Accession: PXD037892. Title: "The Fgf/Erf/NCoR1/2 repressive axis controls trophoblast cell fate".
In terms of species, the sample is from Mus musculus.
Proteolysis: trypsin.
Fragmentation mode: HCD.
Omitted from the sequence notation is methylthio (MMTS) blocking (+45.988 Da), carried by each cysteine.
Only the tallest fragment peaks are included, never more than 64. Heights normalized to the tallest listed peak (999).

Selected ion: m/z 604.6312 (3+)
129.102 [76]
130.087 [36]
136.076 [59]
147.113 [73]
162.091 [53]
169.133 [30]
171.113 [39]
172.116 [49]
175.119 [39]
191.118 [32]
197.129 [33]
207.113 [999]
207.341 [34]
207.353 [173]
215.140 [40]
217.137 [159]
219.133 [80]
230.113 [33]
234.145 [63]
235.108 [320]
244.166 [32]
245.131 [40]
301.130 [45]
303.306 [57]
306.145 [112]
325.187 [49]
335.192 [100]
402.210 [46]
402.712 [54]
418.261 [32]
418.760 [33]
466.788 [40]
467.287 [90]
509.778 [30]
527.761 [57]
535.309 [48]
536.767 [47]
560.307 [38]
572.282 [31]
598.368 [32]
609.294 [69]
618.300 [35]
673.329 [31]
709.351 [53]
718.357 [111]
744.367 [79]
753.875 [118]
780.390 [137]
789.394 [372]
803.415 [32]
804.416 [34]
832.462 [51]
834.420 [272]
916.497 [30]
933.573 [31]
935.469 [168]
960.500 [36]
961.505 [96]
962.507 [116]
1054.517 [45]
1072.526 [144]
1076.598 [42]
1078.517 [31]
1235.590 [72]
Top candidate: SFAASLYHTPSDTVTSK
Est. probability: 0.99
Other candidates: none found
Formula: C80H122N20O28
Explained intensity: 65%
Bond coverage: 11 of 16
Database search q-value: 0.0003
Source protein: Probable helicase senataxin (Setx, A2AKX3)
Protein positions: 2479-2495
Organism: Mus musculus
Cleavage: one end was not made by the enzyme
Order not shown by the fragments: S1-F2, S5-L6, P10-D12, T13-V14
Peak annotations:
- 147.113: y_1
- 234.145: y_2
- 335.192: y_3
- 535.309: y_5
- 834.420: y_8
- 935.469: y_9
- 1072.526: y_10
- 536.767: y_10^2+
- 1235.590: y_11
- 618.300: y_11^2+
- 718.357: y_13^2+
- 753.875: y_14^2+
- 789.394: y_15^2+
- 235.108: b_2
- 306.145: b_3
- 129.102: y_1-H2O
- 130.087: y_1-NH3
- 1054.517: y_10-H2O
- 527.761: y_10-H2O^2+
- 609.294: y_11-H2O^2+
- 709.351: y_13-H2O^2+
- 780.390: y_15-H2O^2+
- 207.113: a_2
- 230.113: internal AAS
- 301.130: internal YH
- 136.076: Imm-Y